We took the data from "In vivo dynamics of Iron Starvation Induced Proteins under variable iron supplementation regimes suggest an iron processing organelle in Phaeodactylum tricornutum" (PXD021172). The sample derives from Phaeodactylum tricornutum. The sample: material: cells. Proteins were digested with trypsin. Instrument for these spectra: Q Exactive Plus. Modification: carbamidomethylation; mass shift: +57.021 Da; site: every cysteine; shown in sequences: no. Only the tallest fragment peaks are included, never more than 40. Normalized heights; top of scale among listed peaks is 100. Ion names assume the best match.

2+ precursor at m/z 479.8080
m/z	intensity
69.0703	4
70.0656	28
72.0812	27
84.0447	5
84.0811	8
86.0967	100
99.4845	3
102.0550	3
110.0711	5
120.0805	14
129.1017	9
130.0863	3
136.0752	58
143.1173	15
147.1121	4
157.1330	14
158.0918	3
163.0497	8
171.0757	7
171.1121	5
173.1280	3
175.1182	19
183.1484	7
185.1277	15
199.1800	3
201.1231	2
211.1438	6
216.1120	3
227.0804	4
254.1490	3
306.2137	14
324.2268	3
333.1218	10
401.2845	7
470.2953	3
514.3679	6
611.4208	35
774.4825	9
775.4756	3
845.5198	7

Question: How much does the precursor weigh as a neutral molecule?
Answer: It is 957.601 Da, since (m/z − 1.00728) × 2 gives that value.

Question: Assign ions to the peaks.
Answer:
y1 +R 175.1182
y3 +IL 401.2845
y4 +I 514.3679
y5 +P 611.4208
y5++ 306.2137
y6 +Y 774.4825
y7 +A 845.5198
b2 +IA 185.1277
y1-NH3 158.0918
a2 157.1330
int. PI-CO 183.1484
int. PI 211.1438
int. PII 324.2268
imm. P 70.0656
imm. L/I 86.0967
imm. Y 136.0752

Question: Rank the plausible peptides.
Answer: IAYPIILR
Conf.: 99%
Next best: n/a

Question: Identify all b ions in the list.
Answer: b2.